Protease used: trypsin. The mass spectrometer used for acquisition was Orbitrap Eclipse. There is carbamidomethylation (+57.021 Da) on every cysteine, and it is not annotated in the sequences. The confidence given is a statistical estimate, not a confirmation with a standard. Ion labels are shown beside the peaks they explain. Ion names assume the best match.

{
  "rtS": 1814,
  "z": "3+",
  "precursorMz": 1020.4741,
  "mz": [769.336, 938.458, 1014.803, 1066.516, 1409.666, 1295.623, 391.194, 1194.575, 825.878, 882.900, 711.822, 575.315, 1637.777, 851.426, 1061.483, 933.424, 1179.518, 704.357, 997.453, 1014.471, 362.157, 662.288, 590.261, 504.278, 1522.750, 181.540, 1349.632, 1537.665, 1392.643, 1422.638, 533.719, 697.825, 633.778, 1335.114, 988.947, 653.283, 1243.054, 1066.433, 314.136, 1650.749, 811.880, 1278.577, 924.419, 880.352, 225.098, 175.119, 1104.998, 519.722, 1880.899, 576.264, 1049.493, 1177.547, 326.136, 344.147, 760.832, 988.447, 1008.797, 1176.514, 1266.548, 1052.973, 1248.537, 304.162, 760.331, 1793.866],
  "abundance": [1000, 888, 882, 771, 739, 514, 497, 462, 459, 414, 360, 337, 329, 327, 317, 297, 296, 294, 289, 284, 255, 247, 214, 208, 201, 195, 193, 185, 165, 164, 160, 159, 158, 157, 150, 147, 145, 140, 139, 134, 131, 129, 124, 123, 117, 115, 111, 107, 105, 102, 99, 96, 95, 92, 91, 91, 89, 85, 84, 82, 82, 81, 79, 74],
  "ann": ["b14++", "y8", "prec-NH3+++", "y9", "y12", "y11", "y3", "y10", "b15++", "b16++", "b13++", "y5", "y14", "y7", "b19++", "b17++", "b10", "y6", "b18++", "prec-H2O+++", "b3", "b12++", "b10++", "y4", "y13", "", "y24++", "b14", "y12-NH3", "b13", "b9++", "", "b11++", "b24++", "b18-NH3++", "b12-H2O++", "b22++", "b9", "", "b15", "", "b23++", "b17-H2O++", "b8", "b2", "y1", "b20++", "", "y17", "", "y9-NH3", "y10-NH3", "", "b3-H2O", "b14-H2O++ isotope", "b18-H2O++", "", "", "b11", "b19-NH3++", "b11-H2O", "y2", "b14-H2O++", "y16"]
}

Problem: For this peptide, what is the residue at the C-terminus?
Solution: Residue: arginine (R).

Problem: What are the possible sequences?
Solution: HSHPGFGCWLSGVDINTQQSFEALSER - 0.99